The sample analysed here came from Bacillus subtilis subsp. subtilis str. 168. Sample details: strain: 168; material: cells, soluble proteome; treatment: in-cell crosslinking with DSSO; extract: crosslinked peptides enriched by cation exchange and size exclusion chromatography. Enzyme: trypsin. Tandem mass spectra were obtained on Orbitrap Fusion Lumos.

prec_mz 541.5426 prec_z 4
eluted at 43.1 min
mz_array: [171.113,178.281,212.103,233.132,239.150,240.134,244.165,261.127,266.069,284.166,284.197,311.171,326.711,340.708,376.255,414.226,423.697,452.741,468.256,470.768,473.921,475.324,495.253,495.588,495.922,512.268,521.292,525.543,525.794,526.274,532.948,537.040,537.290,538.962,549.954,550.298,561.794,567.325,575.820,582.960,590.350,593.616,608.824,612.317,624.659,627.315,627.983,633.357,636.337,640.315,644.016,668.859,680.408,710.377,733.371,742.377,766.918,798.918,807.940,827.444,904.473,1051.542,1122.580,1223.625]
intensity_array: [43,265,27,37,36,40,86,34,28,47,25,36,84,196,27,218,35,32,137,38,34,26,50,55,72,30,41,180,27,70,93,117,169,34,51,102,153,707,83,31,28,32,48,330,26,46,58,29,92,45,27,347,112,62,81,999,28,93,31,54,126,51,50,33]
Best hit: KQPNVIM(ox)LTAFGQEDVTKK (99%)
Calculated mass: 2162.1405 Da
Error: +0.3 ppm
Explained intensity: 82%
Cleavages seen: 12 of 18
Precursor neutral mass: 2162.141 Da
Order taken from the database: K1-Q2, P3-N4, G12-E14, T17-K19
Peaks accounted for:
212.103: int(PN)
233.132: int(IM(ox)-CO)
239.150: b2-H2O
240.134: b2-NH3
261.127: int(IM(ox))
284.166: b5++
311.171: int(PNV)
340.708: b6++
376.255: y3
414.226: b7++
452.741: y8++
468.256: b4
470.768: b8++
475.324: y4
495.253: y13+++
495.588: y13+++ isotope
495.922: y13+++ 2nd isotope
521.292: b9++
525.543: precursor-CH4SO++++
525.794: precursor-CH4SO++++ isotope
526.274: y9++
532.948: y14+++
537.040: precursor-H2O++++
537.290: precursor-NH3++++
550.298: b5-NH3
561.794: y10++
567.325: b5
590.350: y5
612.317: y11++
636.337: y17+++
668.859: y12++
680.408: b6
710.377: y13-CH4SO++
733.371: y13-H2O++
742.377: y13++
766.918: y14-CH4SO++
798.918: y14++
827.444: b7
904.473: y8
1051.542: y9
1122.580: y10
1223.625: y11